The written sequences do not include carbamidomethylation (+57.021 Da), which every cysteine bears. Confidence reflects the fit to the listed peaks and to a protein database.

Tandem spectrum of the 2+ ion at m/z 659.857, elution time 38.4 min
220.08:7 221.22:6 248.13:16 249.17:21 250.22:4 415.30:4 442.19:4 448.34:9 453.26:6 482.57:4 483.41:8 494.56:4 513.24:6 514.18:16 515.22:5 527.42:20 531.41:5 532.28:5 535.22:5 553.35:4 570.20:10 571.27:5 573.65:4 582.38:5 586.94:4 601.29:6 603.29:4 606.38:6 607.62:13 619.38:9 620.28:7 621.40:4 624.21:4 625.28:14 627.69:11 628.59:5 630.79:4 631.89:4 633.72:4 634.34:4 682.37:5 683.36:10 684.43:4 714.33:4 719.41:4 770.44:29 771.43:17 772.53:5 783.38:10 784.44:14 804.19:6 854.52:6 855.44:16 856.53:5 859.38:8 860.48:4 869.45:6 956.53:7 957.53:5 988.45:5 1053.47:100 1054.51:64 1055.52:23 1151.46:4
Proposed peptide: QHPSVSLQQYK[+4.0251]
ID confidence: 0.99
Competing matches: none found
Chemical formula: C58H87[2H]4N17O18 | Share of listed intensity explained: 55% | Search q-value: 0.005 | Protein: tRNA (32-2'-O)-methyltransferase regulator THADA (THADA, Q6YHU6) | Organism: Homo sapiens | Measured neutral mass: 1317.699 Da | Stretches of unproven order: Q1-H2, Q9-K11
Fragment matches:
y3 +QYK[+4.0251]	442.19
y4 +Q	570.20
y5 +L	683.36
y6 +S	770.44
y7 +V	869.45
y8 +S	956.53
y9 +P	1053.47
y9^2	527.42
y4-NH3	553.35
b2-H2O	248.13
b2-NH3	249.17
b5-NH3	532.28
b6-NH3	619.38
b8-H2O	859.38
b9-NH3	988.45
b10-NH3	1151.46
y4 13C	571.27
y5 13C	684.43
y6 13C	771.43
y8 13C	957.53
y9 13C	1054.51

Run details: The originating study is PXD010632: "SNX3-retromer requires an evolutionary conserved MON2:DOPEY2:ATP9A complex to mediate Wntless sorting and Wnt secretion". Organism(s): Homo sapiens. SILAC-labelled (light/medium/heavy) RPE-1 cells lysed in NP40 buffer; GFP nanotrap immunoisolation; pooled beads eluted in LDS buffer; SDS-PAGE separation; LC-MS/MS on LTQ Orbitrap Velos. Experimental condition: strain: RPE-1; material: cell lysate; extract: GFP nanotrap immunoprecipitation; silac channels: GFP (light), GFP-SNX3 (medium), GFP-SNX12 (heavy). Proteins were proteolysed with trypsin. Instrument = LTQ Orbitrap Velos; fragmentation = CID. MS2 resolution: low (0.5 m/z tolerance).